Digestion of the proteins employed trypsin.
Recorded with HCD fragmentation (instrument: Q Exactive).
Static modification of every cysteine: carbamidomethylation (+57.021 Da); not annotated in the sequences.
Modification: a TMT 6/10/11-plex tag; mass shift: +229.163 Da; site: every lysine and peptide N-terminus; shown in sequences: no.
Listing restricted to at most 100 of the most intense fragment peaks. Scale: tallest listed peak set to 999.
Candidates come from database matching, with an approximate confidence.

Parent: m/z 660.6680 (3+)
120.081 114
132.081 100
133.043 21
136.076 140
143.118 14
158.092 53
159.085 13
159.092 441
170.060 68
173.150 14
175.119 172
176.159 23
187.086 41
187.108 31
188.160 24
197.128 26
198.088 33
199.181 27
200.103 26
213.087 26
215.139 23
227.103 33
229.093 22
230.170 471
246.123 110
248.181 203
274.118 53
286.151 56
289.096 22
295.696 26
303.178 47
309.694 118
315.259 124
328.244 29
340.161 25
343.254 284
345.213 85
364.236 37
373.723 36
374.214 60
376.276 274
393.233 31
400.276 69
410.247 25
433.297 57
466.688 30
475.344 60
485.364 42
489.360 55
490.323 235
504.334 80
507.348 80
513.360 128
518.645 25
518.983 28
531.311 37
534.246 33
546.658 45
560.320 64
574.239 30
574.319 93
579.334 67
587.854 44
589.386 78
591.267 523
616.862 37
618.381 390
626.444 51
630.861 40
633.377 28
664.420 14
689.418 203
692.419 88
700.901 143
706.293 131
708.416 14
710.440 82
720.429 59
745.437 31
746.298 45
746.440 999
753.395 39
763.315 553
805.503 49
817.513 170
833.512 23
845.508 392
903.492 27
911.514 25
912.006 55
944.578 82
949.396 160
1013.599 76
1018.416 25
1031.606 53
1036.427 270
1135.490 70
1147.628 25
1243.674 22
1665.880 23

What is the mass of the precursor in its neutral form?
That works out to 1978.982 Da: (m/z − 1.00728) × 3.

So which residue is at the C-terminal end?
Arginine (R)

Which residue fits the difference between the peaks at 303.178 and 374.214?
Spacing 71.036 -> alanine (A), residue mass 71.037.

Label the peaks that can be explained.
imm. F 120.08, imm. C(cam) 133.04, y1-NH3 158.09, imm. W 159.09, y1 175.12, internal-VS 187.11, internal-QA 200.10, cleaved tag 230.17, internal-SW-CO 246.12, internal-SW 274.12, y2-NH3 286.15, internal-GCA 289.10, y2 303.18, a1 315.26, b1 343.25, y3 374.21, y8-NH3^2 466.69, b2 490.32, y4 534.25, y5-NH3 574.24, y5 591.27, b3 618.38, b4 689.42, y6 706.29, b5 746.44, y7 763.32, a6 817.51, b6 845.51, b7 944.58, y8 949.40, b8-H2O 1013.60, y9-H2O 1018.42, b8 1031.61, y9 1036.43, y10 1135.49

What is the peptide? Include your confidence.
IFQAGVVSWGDGCAQR 0.99

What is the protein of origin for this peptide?
Suppressor of tumorigenicity 14 protein (ST14, Q9Y5Y6), residues 818 to 833.

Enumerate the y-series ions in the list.
y1, y2, y3, y4, y5, y6, y7, y8, y9 and y10.

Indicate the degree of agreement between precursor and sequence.
Error -3.3 ppm vs. calculated m/z 660.6701.